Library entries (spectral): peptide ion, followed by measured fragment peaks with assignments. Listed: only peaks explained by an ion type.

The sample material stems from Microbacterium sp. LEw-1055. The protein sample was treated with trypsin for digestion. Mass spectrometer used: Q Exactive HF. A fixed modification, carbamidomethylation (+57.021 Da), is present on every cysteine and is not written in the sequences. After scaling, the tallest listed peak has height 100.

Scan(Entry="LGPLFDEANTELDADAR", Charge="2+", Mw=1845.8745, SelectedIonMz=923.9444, peaks=[(155.082, 43.8, "internal-GP"), (175.120, 18.6, "y1"), (183.150, 42.3, "internal-PL-CO"), (211.144, 43.7, "internal-PL"), (246.155, 100.0, "y2"), (268.166, 23.2, "b3"), (432.219, 13.8, "y4"), (1075.500, 14.6, "y10"), (1204.545, 15.2, "y11"), (1319.560, 42.7, "y12"), (1466.634, 54.9, "y13")])
Confidence: 99%

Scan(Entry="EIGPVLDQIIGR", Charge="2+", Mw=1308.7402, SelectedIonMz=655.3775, peaks=[(102.055, 7.3, "a1"), (127.086, 40.9, "internal-GP-CO"), (155.082, 62.5, "internal-GP"), (169.133, 60.2, "internal-PV-CO"), (175.118, 18.1, "y1"), (197.128, 53.7, "internal-PV"), (215.116, 6.9, "y2-NH3"), (215.139, 84.1, "a2"), (225.123, 24.5, "b2-H2O"), (232.140, 44.8, "y2"), (254.150, 29.3, "internal-GPV"), (345.224, 20.3, "y3"), (357.175, 9.4, "internal-LDQ"), (458.306, 9.6, "y4"), (478.267, 7.5, "b5-H2O"), (569.341, 5.6, "y5-NH3"), (586.366, 52.5, "y5"), (701.392, 73.4, "y6"), (814.476, 100.0, "y7"), (913.543, 17.0, "y8"), (1010.598, 9.0, "y9"), (1067.620, 41.2, "y10")])
Confidence: 99%